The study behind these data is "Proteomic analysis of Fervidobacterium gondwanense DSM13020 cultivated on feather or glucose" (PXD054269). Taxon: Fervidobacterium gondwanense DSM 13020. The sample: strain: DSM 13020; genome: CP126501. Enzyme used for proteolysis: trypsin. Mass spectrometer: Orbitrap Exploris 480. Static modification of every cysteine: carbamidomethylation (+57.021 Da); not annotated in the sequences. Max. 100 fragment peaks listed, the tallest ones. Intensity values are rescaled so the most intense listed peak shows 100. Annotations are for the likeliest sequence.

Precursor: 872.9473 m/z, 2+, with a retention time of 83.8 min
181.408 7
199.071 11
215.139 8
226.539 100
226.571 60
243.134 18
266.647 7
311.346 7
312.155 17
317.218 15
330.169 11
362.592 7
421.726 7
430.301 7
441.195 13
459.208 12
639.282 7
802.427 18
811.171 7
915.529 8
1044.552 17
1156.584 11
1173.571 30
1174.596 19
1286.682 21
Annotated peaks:
199.07: b2-H2O
312.16: b3-H2O
317.22: y3
330.17: b3
430.30: y4
441.20: b4-H2O
459.21: b4
802.43: y7
1044.55: y9
1156.58: y10-NH3
1286.68: y11
Suggested sequence: ESLEIEEINEEIGLK
Conf.: 0.99
Mods: none
Precursor mass error: +1.3 ppm
Matched intensity: 34%
Bonds covered: 6 of 14
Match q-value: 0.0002